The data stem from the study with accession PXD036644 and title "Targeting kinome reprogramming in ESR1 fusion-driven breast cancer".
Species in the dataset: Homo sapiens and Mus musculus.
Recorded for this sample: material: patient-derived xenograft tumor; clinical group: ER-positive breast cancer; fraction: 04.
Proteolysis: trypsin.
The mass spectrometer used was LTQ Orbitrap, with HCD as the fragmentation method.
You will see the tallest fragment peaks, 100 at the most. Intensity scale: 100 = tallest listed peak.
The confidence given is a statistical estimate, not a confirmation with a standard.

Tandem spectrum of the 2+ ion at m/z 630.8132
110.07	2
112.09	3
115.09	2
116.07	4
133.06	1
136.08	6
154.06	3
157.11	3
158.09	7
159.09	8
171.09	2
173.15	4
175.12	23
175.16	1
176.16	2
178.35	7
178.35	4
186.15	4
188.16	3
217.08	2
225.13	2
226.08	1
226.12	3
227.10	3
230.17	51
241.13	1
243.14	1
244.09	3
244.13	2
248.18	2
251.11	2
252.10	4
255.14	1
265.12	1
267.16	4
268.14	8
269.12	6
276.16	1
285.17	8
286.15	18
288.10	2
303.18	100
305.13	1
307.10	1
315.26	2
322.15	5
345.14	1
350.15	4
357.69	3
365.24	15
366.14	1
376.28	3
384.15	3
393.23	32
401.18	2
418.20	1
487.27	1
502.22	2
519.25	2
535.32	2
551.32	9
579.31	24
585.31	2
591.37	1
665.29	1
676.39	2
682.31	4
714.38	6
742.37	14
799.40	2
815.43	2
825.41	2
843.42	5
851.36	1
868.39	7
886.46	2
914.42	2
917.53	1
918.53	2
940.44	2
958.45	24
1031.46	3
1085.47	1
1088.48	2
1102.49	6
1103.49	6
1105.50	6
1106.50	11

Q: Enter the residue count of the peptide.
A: Its length is 7 residues.

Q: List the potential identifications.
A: [TMT6plex]-YWYTDQR
Match probability: 99%
Alternative assignments: none close

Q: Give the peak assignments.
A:
mz,ion
303.18,y2
230.17,whole tag
393.23,b1
958.45,b5
579.31,b2
175.12,y1
286.15,y2-NH3
365.24,a1
742.37,b3
551.32,a2
159.09,W immonium
285.17,y2-H2O
868.39,y6
158.09,y1-NH3
714.38,a3
136.08,Y immonium
843.42,b4
322.15,int(WY-CO)
350.15,int(WY)
682.31,y5
157.11,y1-H2O
112.09,R-NH3 immonium
244.09,int(DQ)
502.22,y4-NH3
825.41,b4-H2O
940.44,b5-H2O
401.18,y3-NH3
815.43,a4
217.08,int(TD)
519.25,y4
418.20,y3
665.29,y5-NH3
345.14,int(TDQ)
265.12,int(YT)
851.36,y6-NH3

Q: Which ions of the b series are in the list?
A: b1, b2, b3, b4 and b5.

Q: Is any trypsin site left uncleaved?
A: None were missed.

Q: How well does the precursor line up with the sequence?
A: The theoretical value, m/z 630.8142, yields a relative error of -1.5 ppm.

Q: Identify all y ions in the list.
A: y1, y2, y3, y4, y5 and y6.